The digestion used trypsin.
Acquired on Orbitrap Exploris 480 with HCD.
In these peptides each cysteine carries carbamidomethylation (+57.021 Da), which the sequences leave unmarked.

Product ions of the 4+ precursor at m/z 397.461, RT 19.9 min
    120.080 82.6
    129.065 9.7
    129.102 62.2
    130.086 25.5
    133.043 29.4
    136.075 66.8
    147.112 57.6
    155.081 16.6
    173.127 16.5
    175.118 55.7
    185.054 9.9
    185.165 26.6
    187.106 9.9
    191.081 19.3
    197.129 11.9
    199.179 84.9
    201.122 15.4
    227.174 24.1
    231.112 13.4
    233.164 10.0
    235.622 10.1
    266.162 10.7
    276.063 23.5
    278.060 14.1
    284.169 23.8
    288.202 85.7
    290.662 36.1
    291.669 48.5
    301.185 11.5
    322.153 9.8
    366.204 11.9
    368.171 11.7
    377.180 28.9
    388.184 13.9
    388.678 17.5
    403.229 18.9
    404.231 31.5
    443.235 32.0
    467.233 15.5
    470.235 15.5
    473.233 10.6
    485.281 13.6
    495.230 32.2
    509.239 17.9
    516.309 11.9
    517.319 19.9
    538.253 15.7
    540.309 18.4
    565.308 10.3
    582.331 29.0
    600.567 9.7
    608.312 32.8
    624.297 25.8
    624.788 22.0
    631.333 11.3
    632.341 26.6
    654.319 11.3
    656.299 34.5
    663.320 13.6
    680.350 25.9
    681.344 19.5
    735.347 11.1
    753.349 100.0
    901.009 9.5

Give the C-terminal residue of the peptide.
Lysine (K)

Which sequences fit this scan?
#1 IILSGHNVPGEGEHK	90%

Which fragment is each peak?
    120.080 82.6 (?)
    129.065 9.7 (?)
    129.102 62.2 (y1-H2O)
    130.086 25.5 (y1-NH3)
    133.043 29.4 (?)
    136.075 66.8 (?)
    147.112 57.6 (y1)
    155.081 16.6 (?)
    173.127 16.5 (?)
    175.118 55.7 (?)
    185.054 9.9 (?)
    185.165 26.6 (?)
    187.106 9.9 (?)
    191.081 19.3 (?)
    197.129 11.9 (?)
    199.179 84.9 (a2)
    201.122 15.4 (?)
    227.174 24.1 (b2)
    231.112 13.4 (?)
    233.164 10.0 (?)
    235.622 10.1 (y4++)
    266.162 10.7 (y2-H2O)
    276.063 23.5 (?)
    278.060 14.1 (?)
    284.169 23.8 (y2)
    288.202 85.7 (?)
    290.662 36.1 (?)
    291.669 48.5 (?)
    301.185 11.5 (?)
    322.153 9.8 (?)
    366.204 11.9 (?)
    368.171 11.7 (y7-H2O++)
    377.180 28.9 (y7++)
    388.184 13.9 (?)
    388.678 17.5 (?)
    403.229 18.9 (?)
    404.231 31.5 (?)
    443.235 32.0 (?)
    467.233 15.5 (?)
    470.235 15.5 (y4)
    473.233 10.6 (?)
    485.281 13.6 (?)
    495.230 32.2 (?)
    509.239 17.9 (?)
    516.309 11.9 (?)
    517.319 19.9 (?)
    538.253 15.7 (?)
    540.309 18.4 (?)
    565.308 10.3 (?)
    582.331 29.0 (?)
    600.567 9.7 (?)
    608.312 32.8 (?)
    624.297 25.8 (y12++)
    624.788 22.0 (?)
    631.333 11.3 (?)
    632.341 26.6 (?)
    654.319 11.3 (?)
    656.299 34.5 (y6)
    663.320 13.6 (?)
    680.350 25.9 (?)
    681.344 19.5 (?)
    735.347 11.1 (y7-H2O)
    753.349 100.0 (y7)
    901.009 9.5 (?)

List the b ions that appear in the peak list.
b2.